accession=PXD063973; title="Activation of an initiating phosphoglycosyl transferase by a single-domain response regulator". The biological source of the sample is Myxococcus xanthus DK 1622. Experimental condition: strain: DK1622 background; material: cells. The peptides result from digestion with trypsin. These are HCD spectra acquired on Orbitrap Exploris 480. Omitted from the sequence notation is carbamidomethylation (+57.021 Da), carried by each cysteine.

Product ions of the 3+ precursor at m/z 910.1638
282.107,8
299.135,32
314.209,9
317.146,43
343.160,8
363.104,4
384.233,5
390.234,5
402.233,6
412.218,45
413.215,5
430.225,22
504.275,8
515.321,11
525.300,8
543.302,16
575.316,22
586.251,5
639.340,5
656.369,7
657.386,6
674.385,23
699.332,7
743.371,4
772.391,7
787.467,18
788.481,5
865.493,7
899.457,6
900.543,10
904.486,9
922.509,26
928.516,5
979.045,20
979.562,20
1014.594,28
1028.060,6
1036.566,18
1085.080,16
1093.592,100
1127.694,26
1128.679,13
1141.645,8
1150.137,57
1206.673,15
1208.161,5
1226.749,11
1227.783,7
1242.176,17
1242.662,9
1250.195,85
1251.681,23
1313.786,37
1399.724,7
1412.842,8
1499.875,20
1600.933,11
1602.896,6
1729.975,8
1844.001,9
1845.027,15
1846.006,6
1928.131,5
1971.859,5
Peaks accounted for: y3 at 390.234, y4 at 504.275, y5 at 575.316, y6 at 674.385, y7 at 787.467, y8 at 900.543, y9 at 1014.594, y10 at 1127.694, y11 at 1226.749, y12 at 1313.786, y12++ at 657.386, y13 at 1412.842, y14 at 1499.875, y15 at 1600.933, y16 at 1729.975, y16++ at 865.493, y17 at 1844.001, y17++ at 922.509, y18++ at 979.045, y19++ at 1036.566, y20++ at 1093.592, y21++ at 1150.137, y22++ at 1206.673, y23++ at 1250.195, b3 at 317.146, b4 at 430.225, b7 at 772.391, y6-H2O at 656.369, y19-NH3++ at 1028.060, y20-NH3++ at 1085.080, b3-H2O at 299.135, b4-H2O at 412.218, b5-H2O at 525.300, b6-H2O at 639.340, a4 at 402.233, precursor-NH3+++ at 904.486, int SLI at 314.209, int IND at 343.160
Plausible peptides: {"TQSLINDINETSVSVLNLIVANKDK": "almost certain"}
Modifications: none; Formula: C117H202N32O42; Error: +1.5 ppm; Cleavages seen: 21 of 24; Taxon: Myxococcus xanthus